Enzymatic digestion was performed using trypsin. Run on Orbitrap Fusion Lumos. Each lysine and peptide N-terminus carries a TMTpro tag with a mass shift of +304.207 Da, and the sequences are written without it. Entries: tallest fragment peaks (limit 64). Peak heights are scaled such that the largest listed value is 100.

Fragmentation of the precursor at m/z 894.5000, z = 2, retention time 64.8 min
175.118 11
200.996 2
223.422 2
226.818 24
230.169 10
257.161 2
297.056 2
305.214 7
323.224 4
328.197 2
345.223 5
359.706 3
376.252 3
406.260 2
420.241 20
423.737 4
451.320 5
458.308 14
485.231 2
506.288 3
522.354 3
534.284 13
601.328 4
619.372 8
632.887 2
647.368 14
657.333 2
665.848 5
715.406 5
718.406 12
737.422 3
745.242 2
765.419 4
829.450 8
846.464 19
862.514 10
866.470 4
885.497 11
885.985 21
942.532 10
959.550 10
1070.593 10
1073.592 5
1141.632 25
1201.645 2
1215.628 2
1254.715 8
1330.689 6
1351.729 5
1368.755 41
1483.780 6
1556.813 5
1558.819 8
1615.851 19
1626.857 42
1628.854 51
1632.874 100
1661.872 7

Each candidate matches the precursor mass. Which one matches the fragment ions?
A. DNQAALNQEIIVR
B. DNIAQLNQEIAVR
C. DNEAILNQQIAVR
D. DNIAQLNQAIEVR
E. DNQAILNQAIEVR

Which one? B, DNIAQLNQEIAVR.

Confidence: high
Peaks accounted for: 1368.76 y12, 1141.63 y10, 885.99 p-NH3²⁺, 420.24 b1, 846.46 b5, 647.37 b3, 458.31 y4, 534.28 b2, 718.41 b4, 885.50 p-H2O²⁺, 175.12 y1, 942.53 y8, 1070.59 y9, 959.55 b6, 619.37 a3, 829.45 y7, 1254.72 y11, 305.21 whole tag, 1330.69 b9, 715.41 y6, 1351.73 y12-NH3, 345.22 y3, 1073.59 b7, 506.29 a2, 1201.65 b8, 257.16 y2-NH3, 328.20 y3-NH3